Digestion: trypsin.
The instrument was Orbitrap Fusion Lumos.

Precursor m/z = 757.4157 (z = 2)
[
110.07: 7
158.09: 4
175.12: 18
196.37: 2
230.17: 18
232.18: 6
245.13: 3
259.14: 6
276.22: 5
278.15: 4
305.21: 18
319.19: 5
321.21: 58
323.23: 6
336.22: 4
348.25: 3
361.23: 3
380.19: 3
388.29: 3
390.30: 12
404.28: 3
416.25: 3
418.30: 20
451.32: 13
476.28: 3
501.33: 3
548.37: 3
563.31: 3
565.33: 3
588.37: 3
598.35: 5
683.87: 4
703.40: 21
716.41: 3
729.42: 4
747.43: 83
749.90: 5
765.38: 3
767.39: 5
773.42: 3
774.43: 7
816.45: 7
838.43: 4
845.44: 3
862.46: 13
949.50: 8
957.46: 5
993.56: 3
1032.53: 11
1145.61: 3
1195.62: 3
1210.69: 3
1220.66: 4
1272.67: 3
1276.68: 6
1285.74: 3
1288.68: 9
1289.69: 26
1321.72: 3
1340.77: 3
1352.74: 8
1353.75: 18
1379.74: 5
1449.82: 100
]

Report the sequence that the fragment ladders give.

A precursor at m/z 757.4157 with charge 2+ means a neutral mass of 1512.817 Da.

y series (read from the C-terminus; start 19.018, water plus a proton):
y1 175.12: +156.10 = R
y 476.28: +301.16 = an unresolved gap
y 563.31: +87.03 = S
y 747.43: +184.12 = possibly A + L/I (order not shown)
y 862.46: +115.03 = a gap consistent with D
y 949.50: +87.04 = S
Difference between MH+ and the last y ion: 564.32 = possibly L/I + M(+15.99), or P + Y, after taking off the terminal +304.21 (order not shown)

b ions in order from the N-terminus, measured from a proton (1.007):
b1 418.30: +417.29 = L/I with the terminal +304.21
b2 565.33: +147.03 = M(+15.99)
b4 767.39: +202.06 = possibly A + M, or C + V, or D + S (order not shown)
b5 838.43: +71.04 = A

Given the precursor mass, the b ion at 838.43 and the y ion at 563.31 break bonds that are 113.09 apart: L/I

What the steps support is (tmtpro)-LM(ox)S<115.03>ALS<301.16>R; they leave the rest open. Any L could be I.

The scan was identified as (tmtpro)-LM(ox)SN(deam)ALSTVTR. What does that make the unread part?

115.03 = N(deam) (calculated 115.027)
301.16 = TVT (calculated 301.164)
The whole peptide comes to 1512.814 Da, against 1512.817 measured.

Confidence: 99%
Assigned peaks: 158.09 y1-NH3, 175.12 y1, 259.14 y2-NH3, 305.21 tag ion, 390.30 a1, 418.30 b1, 476.28 y4, 501.33 b2-CH4SO, 563.31 y5, 565.33 b2, 588.37 b3-CH4SO, 703.40 b4-CH4SO, 729.42 y7-H2O, 747.43 y7, 767.39 b4, 774.43 b5-CH4SO, 838.43 b5, 862.46 y8, 949.50 y9, 1032.53 y10-CH4SO